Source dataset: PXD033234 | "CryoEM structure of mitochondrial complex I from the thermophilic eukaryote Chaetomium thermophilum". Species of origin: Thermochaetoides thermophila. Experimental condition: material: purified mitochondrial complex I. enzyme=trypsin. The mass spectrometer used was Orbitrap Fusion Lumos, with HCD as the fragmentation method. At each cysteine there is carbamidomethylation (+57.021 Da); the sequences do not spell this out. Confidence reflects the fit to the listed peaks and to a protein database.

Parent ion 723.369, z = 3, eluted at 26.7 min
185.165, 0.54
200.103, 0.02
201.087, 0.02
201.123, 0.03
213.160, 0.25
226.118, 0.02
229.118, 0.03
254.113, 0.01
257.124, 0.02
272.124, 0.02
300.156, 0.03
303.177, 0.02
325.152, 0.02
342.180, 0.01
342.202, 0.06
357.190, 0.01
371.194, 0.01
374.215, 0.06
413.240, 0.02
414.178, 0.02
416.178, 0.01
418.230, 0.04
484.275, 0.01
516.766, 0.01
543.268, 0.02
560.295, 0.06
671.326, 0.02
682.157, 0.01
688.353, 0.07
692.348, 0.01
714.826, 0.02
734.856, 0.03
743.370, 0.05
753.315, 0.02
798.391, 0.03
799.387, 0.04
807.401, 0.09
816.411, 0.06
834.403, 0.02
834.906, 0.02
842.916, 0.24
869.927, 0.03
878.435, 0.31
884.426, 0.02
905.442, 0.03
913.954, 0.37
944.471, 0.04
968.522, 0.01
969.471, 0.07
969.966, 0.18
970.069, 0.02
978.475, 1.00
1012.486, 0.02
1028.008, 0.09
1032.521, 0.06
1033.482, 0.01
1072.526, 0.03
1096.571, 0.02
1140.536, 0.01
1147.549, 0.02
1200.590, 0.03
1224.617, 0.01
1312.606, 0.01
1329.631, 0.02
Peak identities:
y16 2+ 978.475
a2 185.165
y15 2+ 913.954
y14 2+ 878.435
b2 213.160
y13 2+ 842.916
y16-NH3 2+ 969.966
y17 2+ 1028.008
y12 2+ 807.401
y5 688.353
y16-H2O 2+ 969.471
y4 560.295
y3 374.215
y6 816.411
b3 342.202
y11 2+ 743.370
y7 944.471
y6-NH3 799.387
y12-H2O 2+ 798.391
y8 1072.526
VE internal 229.118
VEA internal 300.156
y15-NH3 2+ 905.442
y9 1200.590
VE-CO internal 201.123
y11-NH3 2+ 734.856
y14-NH3 2+ 869.927
b4 413.240
y2 303.177
y13-NH3 2+ isotope 834.906
EAA internal 272.124
y13-NH3 2+ 834.403
y10 1329.631
EA internal 201.087
b10 1096.571
y5-NH3 671.326
y4-NH3 543.268
AQ internal 200.103
QQ internal 257.124
b5 484.275
y3-NH3 357.190
b9 968.522
y10-NH3 1312.606
VEAA internal 371.194
EAA-H2O internal 254.113
Top hit: LVEAAAQREQQQQQWAQR
Confidence: 0.99
Formula: C91H146N32O30; Theoretical neutral mass: 2167.0883 Da; Share of listed intensity explained: 92%; Bonds covered: 16 of 17; Source protein: Cation-transporting ATPase-like protein (CTHT_0032200, G0S4Z4); Protein positions: 1310-1327; Order not fixed by the main ion series: Q17-R18